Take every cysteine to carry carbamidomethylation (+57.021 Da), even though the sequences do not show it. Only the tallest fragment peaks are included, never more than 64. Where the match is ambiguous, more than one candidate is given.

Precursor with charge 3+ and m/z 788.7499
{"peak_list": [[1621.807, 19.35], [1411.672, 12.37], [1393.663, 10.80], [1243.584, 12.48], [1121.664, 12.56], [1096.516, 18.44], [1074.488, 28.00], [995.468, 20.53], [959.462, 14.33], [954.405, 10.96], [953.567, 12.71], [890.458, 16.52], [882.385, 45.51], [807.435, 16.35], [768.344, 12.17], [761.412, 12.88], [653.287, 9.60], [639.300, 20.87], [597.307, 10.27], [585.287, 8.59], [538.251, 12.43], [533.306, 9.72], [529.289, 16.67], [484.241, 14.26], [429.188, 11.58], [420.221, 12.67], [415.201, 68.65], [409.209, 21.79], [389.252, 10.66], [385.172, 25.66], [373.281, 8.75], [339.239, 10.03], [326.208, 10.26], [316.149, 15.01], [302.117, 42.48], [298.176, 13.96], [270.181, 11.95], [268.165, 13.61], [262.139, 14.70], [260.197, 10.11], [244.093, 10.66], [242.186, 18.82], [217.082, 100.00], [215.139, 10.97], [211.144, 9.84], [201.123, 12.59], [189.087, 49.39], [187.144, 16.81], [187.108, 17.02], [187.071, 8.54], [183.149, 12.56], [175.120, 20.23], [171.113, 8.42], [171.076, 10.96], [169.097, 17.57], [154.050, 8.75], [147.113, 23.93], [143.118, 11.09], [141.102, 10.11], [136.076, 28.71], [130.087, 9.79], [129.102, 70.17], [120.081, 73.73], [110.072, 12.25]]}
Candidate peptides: {"SEVSVLKPLPAFTLNETEFDK": "very strong, 99%"}
Modifications: none; Theoretical neutral mass: 2363.2260 Da; Bond coverage: 14 of 20; Observed mass: 2363.228 Da; Order taken from the database: S1-E2, S4-K7, P8-L9, P10-A11
Peaks accounted for: Imm-F 120.08, y1-H2O 129.10, y1-NH3 130.09, int(PA-CO) 141.10, y1 147.11, int(PA) 169.10, int(PL-CO) 183.15, int(VS) 187.11, int(TL-CO) 187.14, a2 189.09, int(PL) 211.14, int(TL) 215.14, b2 217.08, int(LK) 242.19, int(NE) 244.09, y2 262.14, b3 316.15, int(LKP) 339.24, b4-H2O 385.17, y3 409.21, b5-H2O 484.24, y4 538.25, y5 639.30, y6 768.34, y7 882.39, b9 953.57, y8 995.47, y9 1096.52, b11 1121.66, y10 1243.58, y12-H2O 1393.66, y12 1411.67, y14 1621.81

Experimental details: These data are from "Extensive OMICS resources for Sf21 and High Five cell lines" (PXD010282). Species listed for the study: Spodoptera frugiperda and Trichoplusia ni. Experimental condition: strain: Sf21; material: cells; extract: tryptic peptides, high pH reversed-phase prefractionated; method: MaxQuant Andromeda peak list, HCD FTMS. Digested with trypsin. Fragment m/z values are singly charged equivalents where a charge could be assigned, and as recorded otherwise.